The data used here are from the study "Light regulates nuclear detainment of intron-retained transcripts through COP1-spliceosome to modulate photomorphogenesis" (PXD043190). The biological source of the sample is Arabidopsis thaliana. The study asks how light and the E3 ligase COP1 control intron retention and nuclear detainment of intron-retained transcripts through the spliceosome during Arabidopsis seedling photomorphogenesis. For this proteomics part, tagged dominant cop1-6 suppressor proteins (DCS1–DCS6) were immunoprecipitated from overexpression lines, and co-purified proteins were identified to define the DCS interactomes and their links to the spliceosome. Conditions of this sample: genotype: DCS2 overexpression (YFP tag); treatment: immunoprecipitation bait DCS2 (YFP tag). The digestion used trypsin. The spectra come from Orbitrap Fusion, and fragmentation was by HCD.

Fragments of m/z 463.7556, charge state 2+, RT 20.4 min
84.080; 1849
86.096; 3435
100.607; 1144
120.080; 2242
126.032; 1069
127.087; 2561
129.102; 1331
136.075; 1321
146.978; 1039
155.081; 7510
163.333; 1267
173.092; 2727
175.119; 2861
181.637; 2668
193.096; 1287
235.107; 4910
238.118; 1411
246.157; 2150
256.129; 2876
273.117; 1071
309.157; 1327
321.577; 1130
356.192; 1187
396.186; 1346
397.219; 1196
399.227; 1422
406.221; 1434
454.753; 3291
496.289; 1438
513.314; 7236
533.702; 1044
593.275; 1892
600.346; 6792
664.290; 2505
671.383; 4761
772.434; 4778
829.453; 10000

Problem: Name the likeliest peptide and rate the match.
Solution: {"PGTASPIQR": "99%"}

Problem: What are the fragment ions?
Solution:
m/z 86.096: immonium L/I
m/z 127.087: a2
m/z 155.081: b2
m/z 173.092: TA internal
m/z 175.119: y1
m/z 238.118: b3-18
m/z 256.129: b3
m/z 309.157: b4-18
m/z 396.186: b5-18
m/z 406.221: y8-18^2
m/z 454.753: prec-18^2
m/z 496.289: y4-17
m/z 513.314: y4
m/z 600.346: y5
m/z 671.383: y6
m/z 772.434: y7
m/z 829.453: y8

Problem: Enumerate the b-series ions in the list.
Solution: b2 and b3.

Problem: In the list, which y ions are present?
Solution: y1, y4, y5, y6, y7 and y8.

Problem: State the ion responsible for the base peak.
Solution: The signal at m/z 829.453 corresponds to y8, namely the last 8 residues (GTASPIQR), charge 1+.

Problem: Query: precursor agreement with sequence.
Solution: Against the calculated m/z of 463.7563, the error is -1.6 ppm.